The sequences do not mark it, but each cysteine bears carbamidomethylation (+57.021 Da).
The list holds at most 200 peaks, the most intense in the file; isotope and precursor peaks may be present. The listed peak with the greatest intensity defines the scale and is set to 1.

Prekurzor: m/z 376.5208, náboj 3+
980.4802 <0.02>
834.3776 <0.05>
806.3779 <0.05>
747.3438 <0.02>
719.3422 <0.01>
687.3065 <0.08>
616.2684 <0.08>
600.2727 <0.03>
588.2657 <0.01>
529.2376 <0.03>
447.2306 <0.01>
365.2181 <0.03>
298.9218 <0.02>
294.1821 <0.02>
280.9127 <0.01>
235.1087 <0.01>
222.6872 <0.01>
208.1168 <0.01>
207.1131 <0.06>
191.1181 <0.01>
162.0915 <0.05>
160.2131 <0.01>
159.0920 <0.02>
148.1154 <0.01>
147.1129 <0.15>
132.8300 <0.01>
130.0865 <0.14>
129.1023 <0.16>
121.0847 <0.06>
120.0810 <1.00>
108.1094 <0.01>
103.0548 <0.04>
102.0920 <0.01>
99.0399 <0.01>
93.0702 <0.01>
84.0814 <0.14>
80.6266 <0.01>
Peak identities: [(147.1129, "y1"), (294.1821, "y2"), (365.2181, "y3"), (447.2306, "y8^2"), (980.4802, "y9"), (235.1087, "b2"), (834.3776, "b8"), (129.1023, "y1-H2O"), (130.0865, "y1-NH3"), (207.1131, "a2"), (806.3779, "a8"), (84.0814, "immonium K-NH3"), (120.0810, "immonium F"), (121.0847, "immonium F 13C"), (148.1154, "y1 13C"), (208.1168, "a2 13C")]
Rank 1: FSGAREDAFK
Posterior probability: 90%
Modifications: none
Molecular formula: C50H74N14O16
Calculated mass: 1126.5407 Da
Backbone bonds with an ion: 5 of 9
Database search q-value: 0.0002
From protein: Superoxide dismutase (BJF96_g6510, A0A2J8FSM9)
Protein positions: 190-199
Taxon: Verticillium dahliae

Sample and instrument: Sample: Verticillium dahliae JR2. Sample conditions: strain: JR2; material: mycelium; medium: potato dextrose medium; time: 5 days growth; extract: GFP-Trap pull-down eluate. Enzyme used for proteolysis: trypsin. Analysis was carried out on Q Exactive HF. Peaks come from MaxQuant's processed lists, in which most multiply charged fragments are given as 1+.